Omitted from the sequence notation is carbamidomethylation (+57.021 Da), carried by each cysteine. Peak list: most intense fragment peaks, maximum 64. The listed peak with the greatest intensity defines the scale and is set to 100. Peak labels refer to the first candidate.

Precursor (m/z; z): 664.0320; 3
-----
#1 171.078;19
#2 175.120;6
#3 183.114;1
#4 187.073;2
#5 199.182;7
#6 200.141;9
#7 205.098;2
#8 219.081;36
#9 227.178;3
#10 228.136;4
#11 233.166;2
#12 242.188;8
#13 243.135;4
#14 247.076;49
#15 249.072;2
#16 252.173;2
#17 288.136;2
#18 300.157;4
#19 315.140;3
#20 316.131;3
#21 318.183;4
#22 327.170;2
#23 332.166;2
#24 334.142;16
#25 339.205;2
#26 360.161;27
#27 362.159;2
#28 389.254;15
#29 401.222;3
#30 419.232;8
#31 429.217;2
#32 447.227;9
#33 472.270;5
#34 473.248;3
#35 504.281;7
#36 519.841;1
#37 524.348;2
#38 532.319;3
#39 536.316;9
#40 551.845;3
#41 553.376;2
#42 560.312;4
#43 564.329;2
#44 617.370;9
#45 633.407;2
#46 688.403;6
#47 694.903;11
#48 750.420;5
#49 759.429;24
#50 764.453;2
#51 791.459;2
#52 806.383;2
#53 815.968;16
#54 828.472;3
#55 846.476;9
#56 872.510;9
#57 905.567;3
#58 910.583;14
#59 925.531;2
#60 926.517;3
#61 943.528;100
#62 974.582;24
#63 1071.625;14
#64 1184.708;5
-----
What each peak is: 175.120 y1 | 389.254 y3 | 504.281 y4 | 617.370 y5 | 688.403 y6 | 846.476 y8 | 943.528 y9 | 472.270 y9(2+) | 1071.625 y10 | 536.316 y10(2+) | 1184.708 y11 | 694.903 y13(2+) | 815.968 y15(2+) | 872.510 y16(2+) | 247.076 b2 | 360.161 b3 | 473.248 b4 | 806.383 b7 | 828.472 y8-H2O | 750.420 y14-H2O(2+) | 219.081 a2 | 332.166 a3 | 187.073 EG internal | 199.182 LI-CO internal | 205.098 GF internal | 227.178 LI internal | 242.188 IK internal | 243.135 IE internal | 300.157 IEG internal | 316.131 EGF-H2O internal | 318.183 GFI internal | 327.170 PSAA internal | 334.142 EGF internal | 447.227 IEGF internal
First choice: DMLIEGFIKPSAAIDLTR, probability 99%
Molecular formula: C89H148N22O27S
Calculated monoisotopic mass: 1989.0605 Da
Error: +6.9 ppm
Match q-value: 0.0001
Taxon: Ixodes scapularis
Precursor neutral mass: 1989.074 Da
Stretches of unproven order: D1-M2, G6-F7, S11-A12, L16-T17

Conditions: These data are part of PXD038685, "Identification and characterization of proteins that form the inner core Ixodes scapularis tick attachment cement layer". Species in the dataset: Ixodes scapularis and Oryctolagus cuniculus. Sample conditions: extract: urea protein extract, trypsin digest. The digest was prepared with trypsin. Instrument: Q Exactive HF.